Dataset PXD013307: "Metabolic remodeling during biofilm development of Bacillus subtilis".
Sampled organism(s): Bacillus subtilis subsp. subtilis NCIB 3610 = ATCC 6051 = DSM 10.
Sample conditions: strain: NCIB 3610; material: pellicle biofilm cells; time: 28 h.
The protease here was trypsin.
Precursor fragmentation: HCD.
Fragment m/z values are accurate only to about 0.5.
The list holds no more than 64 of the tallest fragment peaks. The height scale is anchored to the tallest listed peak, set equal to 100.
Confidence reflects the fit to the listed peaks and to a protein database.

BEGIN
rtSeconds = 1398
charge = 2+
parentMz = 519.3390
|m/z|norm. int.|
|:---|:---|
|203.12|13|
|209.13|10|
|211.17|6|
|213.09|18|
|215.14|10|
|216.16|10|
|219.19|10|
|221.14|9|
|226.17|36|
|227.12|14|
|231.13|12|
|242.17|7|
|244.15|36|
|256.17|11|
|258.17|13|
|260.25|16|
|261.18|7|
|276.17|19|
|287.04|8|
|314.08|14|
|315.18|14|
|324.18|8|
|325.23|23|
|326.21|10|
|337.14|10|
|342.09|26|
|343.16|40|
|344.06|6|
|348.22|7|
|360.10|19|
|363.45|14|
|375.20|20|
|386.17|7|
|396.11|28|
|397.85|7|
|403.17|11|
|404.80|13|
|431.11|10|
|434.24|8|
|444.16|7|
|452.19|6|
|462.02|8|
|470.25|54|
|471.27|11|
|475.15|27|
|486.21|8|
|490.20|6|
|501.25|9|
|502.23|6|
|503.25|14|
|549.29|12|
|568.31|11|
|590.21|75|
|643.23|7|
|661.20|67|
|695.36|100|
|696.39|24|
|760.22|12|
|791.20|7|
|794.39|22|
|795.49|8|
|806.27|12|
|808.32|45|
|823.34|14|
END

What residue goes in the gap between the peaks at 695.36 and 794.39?
The match is valine (V): gap 99.03, residue mass 99.07.

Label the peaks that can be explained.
[(260.25, "y_2 +LK"), (470.25, "y_4 +PL"), (695.36, "y_6 +PK"), (348.22, "y_6^2+"), (794.39, "y_7 +V"), (397.85, "y_7^2+"), (462.02, "y_8^2+ +K"), (244.15, "b_2 +DK"), (343.16, "b_3 +V"), (568.31, "b_5 +PK"), (242.17, "y_2-18"), (452.19, "y_4-18"), (226.17, "b_2-18"), (325.23, "b_3-18"), (216.16, "a_2"), (315.18, "a_3"), (471.27, "y_4 M+1"), (696.39, "y_6 M+1"), (795.49, "y_7 M+1")]

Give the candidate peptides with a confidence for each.
DKVPKPLLK
Estimated confidence: confident, 99%

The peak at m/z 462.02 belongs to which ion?
The ion observed at m/z 462.02 is y_8^2+. It represents the last 8 residues (KVPKPLLK), charge 2+.